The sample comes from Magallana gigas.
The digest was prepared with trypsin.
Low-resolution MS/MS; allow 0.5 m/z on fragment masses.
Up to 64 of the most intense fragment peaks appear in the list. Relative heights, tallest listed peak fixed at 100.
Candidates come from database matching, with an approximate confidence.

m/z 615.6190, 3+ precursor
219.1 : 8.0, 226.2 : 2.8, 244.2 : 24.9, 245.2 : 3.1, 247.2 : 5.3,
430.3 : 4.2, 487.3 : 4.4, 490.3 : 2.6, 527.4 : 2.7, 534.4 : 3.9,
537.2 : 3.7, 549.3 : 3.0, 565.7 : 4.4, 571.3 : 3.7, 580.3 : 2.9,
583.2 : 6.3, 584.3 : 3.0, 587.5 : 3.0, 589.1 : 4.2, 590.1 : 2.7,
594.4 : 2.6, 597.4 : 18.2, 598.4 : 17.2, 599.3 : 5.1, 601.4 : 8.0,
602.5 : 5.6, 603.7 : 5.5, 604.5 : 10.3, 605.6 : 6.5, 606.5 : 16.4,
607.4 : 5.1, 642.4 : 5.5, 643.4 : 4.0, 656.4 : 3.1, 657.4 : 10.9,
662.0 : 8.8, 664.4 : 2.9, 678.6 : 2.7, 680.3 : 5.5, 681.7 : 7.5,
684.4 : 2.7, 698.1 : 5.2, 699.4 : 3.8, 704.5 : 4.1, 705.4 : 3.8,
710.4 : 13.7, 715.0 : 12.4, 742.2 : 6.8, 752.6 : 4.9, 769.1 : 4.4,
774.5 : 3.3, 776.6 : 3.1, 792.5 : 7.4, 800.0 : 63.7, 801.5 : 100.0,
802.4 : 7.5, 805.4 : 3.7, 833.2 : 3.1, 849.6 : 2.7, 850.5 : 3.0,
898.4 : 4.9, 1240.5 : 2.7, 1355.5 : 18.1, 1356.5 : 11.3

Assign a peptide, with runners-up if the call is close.
FVDGDAVEAGGYHPADPK
How sure: very strong, 99%

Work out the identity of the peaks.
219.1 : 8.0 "a2", 226.2 : 2.8 "y2-H2O", 244.2 : 24.9 "y2", 245.2 : 3.1 "?", 247.2 : 5.3 "b2",
430.3 : 4.2 "y4", 487.3 : 4.4 "?", 490.3 : 2.6 "?", 527.4 : 2.7 "y5", 534.4 : 3.9 "b5",
537.2 : 3.7 "?", 549.3 : 3.0 "?", 565.7 : 4.4 "?", 571.3 : 3.7 "y11^2", 580.3 : 2.9 "?",
583.2 : 6.3 "?", 584.3 : 3.0 "?", 587.5 : 3.0 "?", 589.1 : 4.2 "?", 590.1 : 2.7 "?",
594.4 : 2.6 "?", 597.4 : 18.2 "?", 598.4 : 17.2 "?", 599.3 : 5.1 "?", 601.4 : 8.0 "?",
602.5 : 5.6 "?", 603.7 : 5.5 "?", 604.5 : 10.3 "?", 605.6 : 6.5 "?", 606.5 : 16.4 "?",
607.4 : 5.1 "?", 642.4 : 5.5 "?", 643.4 : 4.0 "?", 656.4 : 3.1 "y13^2", 657.4 : 10.9 "?",
662.0 : 8.8 "?", 664.4 : 2.9 "y6", 678.6 : 2.7 "?", 680.3 : 5.5 "?", 681.7 : 7.5 "?",
684.4 : 2.7 "?", 698.1 : 5.2 "?", 699.4 : 3.8 "?", 704.5 : 4.1 "b7", 705.4 : 3.8 "?",
710.4 : 13.7 "?", 715.0 : 12.4 "?", 742.2 : 6.8 "?", 752.6 : 4.9 "?", 769.1 : 4.4 "?",
774.5 : 3.3 "?", 776.6 : 3.1 "?", 792.5 : 7.4 "?", 800.0 : 63.7 "y16^2", 801.5 : 100.0 "b16^2",
802.4 : 7.5 "?", 805.4 : 3.7 "?", 833.2 : 3.1 "b8", 849.6 : 2.7 "?", 850.5 : 3.0 "?",
898.4 : 4.9 "?", 1240.5 : 2.7 "y12", 1355.5 : 18.1 "?", 1356.5 : 11.3 "?"

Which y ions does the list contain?
y2, y4, y5, y6, y11, y12, y13 and y16.

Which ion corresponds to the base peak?
At m/z 801.5 the ion is b16^2, which denotes the first 16 residues (FVDGDAVEAGGYHPAD), charge 2+.

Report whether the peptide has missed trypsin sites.
No missed sites.